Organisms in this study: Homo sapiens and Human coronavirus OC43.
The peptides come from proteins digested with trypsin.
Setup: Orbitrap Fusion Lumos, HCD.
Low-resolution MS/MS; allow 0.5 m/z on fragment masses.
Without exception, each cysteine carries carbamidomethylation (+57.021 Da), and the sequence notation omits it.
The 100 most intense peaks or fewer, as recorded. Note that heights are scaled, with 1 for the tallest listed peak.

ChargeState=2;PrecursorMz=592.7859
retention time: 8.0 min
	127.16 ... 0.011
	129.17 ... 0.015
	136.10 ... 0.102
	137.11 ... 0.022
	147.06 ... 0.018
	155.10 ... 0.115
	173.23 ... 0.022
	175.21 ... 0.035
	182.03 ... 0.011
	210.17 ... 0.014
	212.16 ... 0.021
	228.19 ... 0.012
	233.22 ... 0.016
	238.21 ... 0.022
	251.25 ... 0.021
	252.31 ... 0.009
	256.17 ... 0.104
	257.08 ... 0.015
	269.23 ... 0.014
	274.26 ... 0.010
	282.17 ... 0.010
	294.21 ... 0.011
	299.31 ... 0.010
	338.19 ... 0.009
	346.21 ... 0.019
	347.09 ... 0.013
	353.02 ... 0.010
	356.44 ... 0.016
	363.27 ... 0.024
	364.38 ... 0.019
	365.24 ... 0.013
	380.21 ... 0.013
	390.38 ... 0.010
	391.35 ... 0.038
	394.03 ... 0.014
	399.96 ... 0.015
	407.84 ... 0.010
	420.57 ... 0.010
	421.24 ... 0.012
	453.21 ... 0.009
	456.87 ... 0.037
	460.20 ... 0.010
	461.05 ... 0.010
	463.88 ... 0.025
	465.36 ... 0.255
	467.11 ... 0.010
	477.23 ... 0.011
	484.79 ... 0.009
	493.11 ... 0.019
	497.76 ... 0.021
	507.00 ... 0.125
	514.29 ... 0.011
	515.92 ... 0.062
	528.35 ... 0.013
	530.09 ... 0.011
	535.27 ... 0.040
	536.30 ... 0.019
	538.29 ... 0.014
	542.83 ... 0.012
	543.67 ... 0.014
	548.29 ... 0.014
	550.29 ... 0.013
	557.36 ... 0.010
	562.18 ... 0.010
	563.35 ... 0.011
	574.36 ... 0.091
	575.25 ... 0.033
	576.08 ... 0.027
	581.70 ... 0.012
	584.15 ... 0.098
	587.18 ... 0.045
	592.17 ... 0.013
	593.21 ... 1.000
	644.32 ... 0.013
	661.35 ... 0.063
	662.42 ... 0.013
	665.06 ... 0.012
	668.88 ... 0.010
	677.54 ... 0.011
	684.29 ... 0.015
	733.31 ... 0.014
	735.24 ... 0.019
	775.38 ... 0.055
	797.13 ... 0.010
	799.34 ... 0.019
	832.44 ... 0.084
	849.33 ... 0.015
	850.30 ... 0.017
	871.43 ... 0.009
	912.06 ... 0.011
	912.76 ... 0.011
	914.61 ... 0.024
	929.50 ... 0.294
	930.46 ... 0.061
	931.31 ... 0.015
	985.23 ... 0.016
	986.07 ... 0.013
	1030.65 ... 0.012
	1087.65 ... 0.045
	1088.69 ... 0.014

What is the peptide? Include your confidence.
- PGTPGNSPSSQR (firm, 99%)

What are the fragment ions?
[(127.16, "a2"), (155.10, "b2"), (175.21, "y1"), (228.19, "a3"), (238.21, "b3-H2O"), (256.17, "b3"), (390.38, "y3"), (465.36, "y9^2"), (477.23, "y4"), (507.00, "y10-H2O^2"), (515.92, "y10^2"), (535.27, "y11-H2O^2"), (557.36, "y5-NH3"), (574.36, "y5"), (575.25, "y5 isotope"), (584.15, "p-H2O^2"), (644.32, "y6-NH3"), (661.35, "y6"), (662.42, "y6 isotope"), (775.38, "y7"), (832.44, "y8"), (929.50, "y9"), (930.46, "y9 isotope"), (1087.65, "y11"), (1088.69, "y11 isotope")]

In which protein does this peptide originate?
DENN domain-containing protein 2B (DENND2B, P78524, Homo sapiens), residues 362 to 373.

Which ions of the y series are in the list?
y1, y3, y4, y5, y6, y7, y8, y9, y10 and y11.